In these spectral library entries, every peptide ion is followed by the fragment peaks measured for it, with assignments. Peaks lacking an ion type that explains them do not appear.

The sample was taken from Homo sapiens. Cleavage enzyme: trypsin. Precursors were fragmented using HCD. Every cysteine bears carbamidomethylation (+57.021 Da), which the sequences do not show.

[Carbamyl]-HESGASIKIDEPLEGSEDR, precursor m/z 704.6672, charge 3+
x=110.072 y=3628 imm. H
x=153.077 y=4887 a1
x=175.119 y=2380 y1
x=181.072 y=6449 b1
x=290.146 y=1617 y2
x=300.155 y=1031 int(LEG)
x=310.114 y=3184 b2
x=451.715 y=5162 y8^2
x=486.256 y=998 int(KIDE)
x=532.753 y=1133 b10-NH3^2
x=563.242 y=4031 y5
x=597.276 y=1044 b11-NH3^2
x=692.285 y=3238 y6
x=694.339 y=1448 y12^2
x=698.662 y=1036 p-H2O^3
x=698.991 y=9022 p-NH3^3
x=707.311 y=1402 b7-H2O
x=794.398 y=906 y14^2
x=805.368 y=1494 y7
x=858.426 y=2058 y16^2
x=901.942 y=4422 y17^2
x=902.426 y=9999 y8
x=966.464 y=5348 y18^2
x=1031.464 y=1823 y9
x=1146.491 y=3372 y10
x=1259.575 y=1948 y11
Estimated confidence: 99%

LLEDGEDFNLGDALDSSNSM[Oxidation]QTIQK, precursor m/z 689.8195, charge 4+
x=199.181 y=9999 a2
x=227.176 y=6557 b2
x=229.118 y=1175 int(LD)
x=235.108 y=2295 int(DF-CO)
x=244.093 y=7231 int(GDA)
x=257.161 y=3283 y2-H2O
x=258.145 y=6547 y2-NH3
x=262.118 y=2220 int(FN)
x=263.103 y=1189 int(DF)
x=275.171 y=5082 y2
x=284.088 y=2020 int(EDG-H2O)
x=286.139 y=1819 int(LGD)
x=300.156 y=2605 int(DAL)
x=302.099 y=3383 int(EDG)
x=356.217 y=2342 b3
x=357.176 y=1737 int(LGDA)
x=388.257 y=3217 y3
x=417.125 y=2096 int(DGED)
x=489.306 y=4585 y4
x=600.339 y=2561 y5-NH3
x=617.365 y=2817 y5
x=764.395 y=2176 y6
x=772.338 y=6327 b7
x=787.434 y=2773 y7-CH4SO
x=851.431 y=3698 y7
x=965.472 y=2531 y8
x=1016.431 y=2391 b9-NH3
x=1033.437 y=3610 b9
x=1052.503 y=2435 y9
x=1139.538 y=2502 y10
x=1190.564 y=2007 y11-CH4SO
x=1254.559 y=3498 y11
Estimated confidence: 99%

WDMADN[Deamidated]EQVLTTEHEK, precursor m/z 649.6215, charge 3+
x=130.066 y=3315 y2-NH3^2
x=159.093 y=6220 imm. W
x=245.077 y=582 int(N[Deamidated]E)
x=249.099 y=578 int(EH-H2O)
x=258.147 y=765 y2-H2O
x=267.109 y=2008 int(EH)
x=302.118 y=3664 b2
x=360.106 y=581 int(DN[Deamidated]E)
x=413.215 y=3391 y3
x=469.206 y=1057 int(TTEH)
x=488.163 y=749 int(DN[Deamidated]EQ)
x=542.258 y=752 y4
x=643.308 y=3335 y5
x=717.223 y=2063 b6-NH3
x=734.252 y=677 b6
x=744.356 y=9999 y6
x=839.433 y=1070 y7-H2O
x=846.271 y=1637 b7-NH3
x=857.442 y=9872 y7
x=863.285 y=793 b7
x=956.510 y=2856 y8
x=974.321 y=2778 b8-NH3
x=1084.559 y=952 y9
Estimated confidence: 98%